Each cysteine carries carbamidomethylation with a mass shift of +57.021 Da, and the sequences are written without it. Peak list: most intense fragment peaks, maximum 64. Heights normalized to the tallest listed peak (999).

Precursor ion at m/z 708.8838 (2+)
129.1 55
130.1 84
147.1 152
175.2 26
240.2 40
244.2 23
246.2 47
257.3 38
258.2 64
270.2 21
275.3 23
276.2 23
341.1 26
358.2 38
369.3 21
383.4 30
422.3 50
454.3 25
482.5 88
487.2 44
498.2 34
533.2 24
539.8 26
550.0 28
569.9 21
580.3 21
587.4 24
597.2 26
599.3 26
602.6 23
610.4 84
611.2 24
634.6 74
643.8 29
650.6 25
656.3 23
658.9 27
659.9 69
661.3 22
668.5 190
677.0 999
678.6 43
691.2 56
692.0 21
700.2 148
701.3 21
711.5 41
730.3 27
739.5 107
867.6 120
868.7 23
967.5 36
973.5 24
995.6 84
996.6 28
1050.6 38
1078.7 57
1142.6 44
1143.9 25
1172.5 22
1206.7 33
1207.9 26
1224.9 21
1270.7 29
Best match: RLLVQEQQM[+15.9949]QK (99%)
Precursor error: -1.7 ppm | Explained intensity: 34% | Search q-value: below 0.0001 | Protein: Ras GTPase-activating protein nGAP (RASAL2, Q9UJF2) | Residues: 1013-1023
Annotation: 147.1 is y1; 700.2 is precursor-H2O^2+; 867.6 is b7; 739.5 is b6; 482.5 is b4; 610.4 is b5; 130.1 is y1-NH3; 995.6 is b8; 258.2 is y2-NH3; 422.3 is y3; 1142.6 is b9; 257.3 is y2-H2O; 383.4 is b3; 1270.7 is b10; 996.6 is b8 iso1; 454.3 is a4; 611.2 is b5 iso1; 868.7 is b7 iso1; 275.3 is y2; 661.3 is y5-NH3; 270.2 is b2

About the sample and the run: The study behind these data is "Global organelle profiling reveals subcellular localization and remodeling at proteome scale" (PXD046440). Species listed for the study: Homo sapiens and Human coronavirus OC43. Recorded for this sample: strain: HEK293; material: cells. The protease here was trypsin. Mass spectrometer: Orbitrap Fusion Lumos. Fragmentation method: HCD. Fragment tolerance: 0.5 m/z.